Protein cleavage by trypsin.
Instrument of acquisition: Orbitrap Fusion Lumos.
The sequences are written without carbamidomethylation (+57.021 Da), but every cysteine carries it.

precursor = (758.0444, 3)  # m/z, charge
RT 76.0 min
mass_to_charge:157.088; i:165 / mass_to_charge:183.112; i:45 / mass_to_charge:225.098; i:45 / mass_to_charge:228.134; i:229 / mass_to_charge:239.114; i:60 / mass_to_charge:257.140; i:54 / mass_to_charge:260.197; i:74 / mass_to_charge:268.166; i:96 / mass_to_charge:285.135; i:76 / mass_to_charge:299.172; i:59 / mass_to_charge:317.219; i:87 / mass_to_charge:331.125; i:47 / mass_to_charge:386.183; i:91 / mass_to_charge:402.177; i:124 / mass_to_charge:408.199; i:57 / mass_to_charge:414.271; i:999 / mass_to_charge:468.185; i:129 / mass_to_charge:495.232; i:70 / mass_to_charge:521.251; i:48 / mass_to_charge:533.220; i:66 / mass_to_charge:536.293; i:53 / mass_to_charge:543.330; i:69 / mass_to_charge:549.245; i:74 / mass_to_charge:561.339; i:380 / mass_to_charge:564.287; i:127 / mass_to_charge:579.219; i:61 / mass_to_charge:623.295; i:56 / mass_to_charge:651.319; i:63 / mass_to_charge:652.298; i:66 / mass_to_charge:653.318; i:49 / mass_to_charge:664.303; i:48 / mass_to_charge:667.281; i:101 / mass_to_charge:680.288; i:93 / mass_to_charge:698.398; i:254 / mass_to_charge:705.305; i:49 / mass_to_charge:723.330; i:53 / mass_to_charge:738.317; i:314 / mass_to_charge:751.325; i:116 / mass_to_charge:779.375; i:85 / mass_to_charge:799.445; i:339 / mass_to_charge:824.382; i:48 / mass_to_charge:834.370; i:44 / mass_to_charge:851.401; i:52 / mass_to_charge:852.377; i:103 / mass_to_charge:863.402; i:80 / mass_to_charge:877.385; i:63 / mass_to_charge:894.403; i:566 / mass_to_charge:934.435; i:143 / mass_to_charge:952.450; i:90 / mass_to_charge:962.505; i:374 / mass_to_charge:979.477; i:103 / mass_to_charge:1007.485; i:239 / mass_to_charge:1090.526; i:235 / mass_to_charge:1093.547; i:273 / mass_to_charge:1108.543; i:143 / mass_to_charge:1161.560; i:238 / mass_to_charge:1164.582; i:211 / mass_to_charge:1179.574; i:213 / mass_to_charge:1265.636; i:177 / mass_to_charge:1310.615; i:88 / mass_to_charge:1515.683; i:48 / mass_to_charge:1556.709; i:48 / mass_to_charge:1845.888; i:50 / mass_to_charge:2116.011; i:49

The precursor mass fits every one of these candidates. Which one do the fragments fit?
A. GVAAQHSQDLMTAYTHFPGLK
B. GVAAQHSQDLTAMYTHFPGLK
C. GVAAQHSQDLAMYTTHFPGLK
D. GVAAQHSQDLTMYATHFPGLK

The answer is B, GVAAQHSQDLTAMYTHFPGLK.

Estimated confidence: almost certain, 99%
Annotation: 225.10 (int(HS)) | 228.13 (b3) | 239.11 (int(TH)) | 257.14 (int(HF-CO)) | 260.20 (y2) | 268.17 (int(PGL)) | 285.14 (int(HF)) | 299.17 (b4) | 317.22 (y3) | 331.13 (int(SQD)) | 386.18 (int(THF)) | 402.18 (int(YTH)) | 408.20 (int(AAQH)) | 414.27 (y4) | 468.19 (int(HSQD)) | 533.22 (int(MYTH)) | 536.29 (a6) | 549.25 (int(YTHF)) | 561.34 (y5) | 564.29 (b6) | 651.32 (b7) | 698.40 (y6) | 779.38 (b8) | 799.45 (y7) | 877.39 (b9-NH3) | 894.40 (b9) | 962.51 (y8) | 1007.49 (b10) | 1090.53 (b11-H2O) | 1093.55 (y9) | 1108.54 (b11) | 1161.56 (b12-H2O) | 1164.58 (y10) | 1179.57 (b12) | 1265.64 (y11) | 1310.62 (b13) | 1556.71 (b15-H2O) | 1845.89 (y16) | 2116.01 (y19)